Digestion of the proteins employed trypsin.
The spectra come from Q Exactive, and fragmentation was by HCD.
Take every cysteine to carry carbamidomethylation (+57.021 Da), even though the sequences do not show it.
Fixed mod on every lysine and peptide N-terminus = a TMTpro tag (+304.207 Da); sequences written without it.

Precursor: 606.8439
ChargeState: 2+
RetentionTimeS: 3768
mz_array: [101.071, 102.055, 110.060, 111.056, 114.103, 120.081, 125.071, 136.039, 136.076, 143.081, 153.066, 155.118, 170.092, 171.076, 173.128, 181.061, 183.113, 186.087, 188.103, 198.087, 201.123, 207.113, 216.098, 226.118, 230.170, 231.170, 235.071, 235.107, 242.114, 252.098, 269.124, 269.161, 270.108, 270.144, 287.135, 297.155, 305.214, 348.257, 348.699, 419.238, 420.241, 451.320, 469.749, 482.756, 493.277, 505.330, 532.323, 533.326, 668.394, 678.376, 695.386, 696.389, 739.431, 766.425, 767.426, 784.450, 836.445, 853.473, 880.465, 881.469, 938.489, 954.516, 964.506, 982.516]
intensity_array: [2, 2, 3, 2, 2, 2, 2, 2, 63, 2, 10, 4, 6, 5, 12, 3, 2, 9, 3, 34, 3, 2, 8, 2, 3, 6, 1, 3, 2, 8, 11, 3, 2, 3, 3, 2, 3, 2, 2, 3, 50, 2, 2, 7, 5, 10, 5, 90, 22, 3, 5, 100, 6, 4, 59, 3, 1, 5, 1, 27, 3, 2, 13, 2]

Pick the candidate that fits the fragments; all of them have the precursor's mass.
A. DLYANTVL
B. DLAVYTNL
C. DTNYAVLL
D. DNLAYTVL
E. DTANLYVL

The peptide is DLYANTVL (A). b and y ions matched: 7 for A, 2 for B, 1 for C, 4 for D and 3 for E.

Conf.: 98%
Interpreted peaks: 231.170: y2 | 420.241: b1 | 533.326: b2 | 696.389: b3 | 767.426: b4 | 881.469: b5 | 982.516: b6 | 678.376: b3-H2O | 964.506: b6-H2O | 505.330: a2 | 668.394: a3 | 739.431: a4 | 853.473: a5 | 954.516: a6 | 173.128: internal TV-CO | 183.113: internal TV-H2O | 186.087: internal AN | 188.103: internal NT-CO | 198.087: internal NT-H2O | 201.123: internal TV | 207.113: internal YA-CO | 216.098: internal NT | 235.107: internal YA | 269.124: internal ANT-H2O | 287.135: internal ANT | 136.076: Imm-Y | 305.214: whole tag